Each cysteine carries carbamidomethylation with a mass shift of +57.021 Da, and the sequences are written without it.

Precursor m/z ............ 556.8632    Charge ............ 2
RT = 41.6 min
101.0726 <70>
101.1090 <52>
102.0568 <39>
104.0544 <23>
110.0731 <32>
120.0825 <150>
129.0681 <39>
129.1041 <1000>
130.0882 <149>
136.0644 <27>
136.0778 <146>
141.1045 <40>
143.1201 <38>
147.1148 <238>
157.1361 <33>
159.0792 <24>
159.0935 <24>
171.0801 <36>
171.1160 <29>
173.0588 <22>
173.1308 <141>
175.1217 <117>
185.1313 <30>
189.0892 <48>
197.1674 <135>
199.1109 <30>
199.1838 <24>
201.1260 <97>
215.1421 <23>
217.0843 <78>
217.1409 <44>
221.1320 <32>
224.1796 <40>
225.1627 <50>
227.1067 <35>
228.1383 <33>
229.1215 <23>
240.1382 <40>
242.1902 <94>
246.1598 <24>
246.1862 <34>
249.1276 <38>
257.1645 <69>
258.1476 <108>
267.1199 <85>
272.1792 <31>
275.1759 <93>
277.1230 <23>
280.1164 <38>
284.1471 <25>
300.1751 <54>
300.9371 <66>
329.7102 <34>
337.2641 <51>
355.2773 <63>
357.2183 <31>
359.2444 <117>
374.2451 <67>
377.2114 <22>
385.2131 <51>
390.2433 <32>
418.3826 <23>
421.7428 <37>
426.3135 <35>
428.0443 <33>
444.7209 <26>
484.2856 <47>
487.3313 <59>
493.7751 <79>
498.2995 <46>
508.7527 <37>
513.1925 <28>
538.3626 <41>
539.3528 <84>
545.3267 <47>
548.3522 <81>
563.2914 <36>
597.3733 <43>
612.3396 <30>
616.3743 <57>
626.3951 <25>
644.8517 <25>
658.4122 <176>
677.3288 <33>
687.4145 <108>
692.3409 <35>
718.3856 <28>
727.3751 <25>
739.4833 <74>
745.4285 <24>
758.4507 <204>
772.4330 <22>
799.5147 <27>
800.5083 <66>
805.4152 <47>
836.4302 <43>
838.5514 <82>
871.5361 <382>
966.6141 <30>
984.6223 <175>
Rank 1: KLLAAELVQK
ID confidence: 0.99
Formula: C51H93N13O14 | Monoisotopic mass: 1111.6965 Da | Matched intensity: 52% | Bond coverage: 9 of 9 | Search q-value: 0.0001 | Organism: Carnobacterium maltaromaticum | Observed mass: 1111.712 Da | Order not fixed by the main ion series: none
Fragment annotation: 147.1148 y1, 275.1759 y2, 374.2451 y3, 487.3313 y4, 616.3743 y5, 687.4145 y6, 758.4507 y7, 871.5361 y8, 984.6223 y9, 242.1902 b2, 355.2773 b3, 426.3135 b4, 626.3951 b6, 739.4833 b7, 838.5514 b8, 966.6141 b9, 129.1041 y1-H2O, 130.0882 y1-NH3, 257.1645 y2-H2O, 258.1476 y2-NH3, 357.2183 y3-NH3, 300.1751 y5-NH3^2+, 224.1796 b2-H2O, 225.1627 b2-NH3, 337.2641 b3-H2O, 101.1090 a1, 548.3522 parent-NH3^2+, 385.2131 LAAE internal, 101.0726 immonium Q, 102.0568 immonium E

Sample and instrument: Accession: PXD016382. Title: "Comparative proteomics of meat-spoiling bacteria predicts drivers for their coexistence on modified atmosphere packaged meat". Conditions of this sample: material: bacterial cells; medium: meat simulation medium; time: exponential growth phase. Protein cleavage by trypsin. The instrument was Q Exactive HF-X, and the fragmentation method was HCD.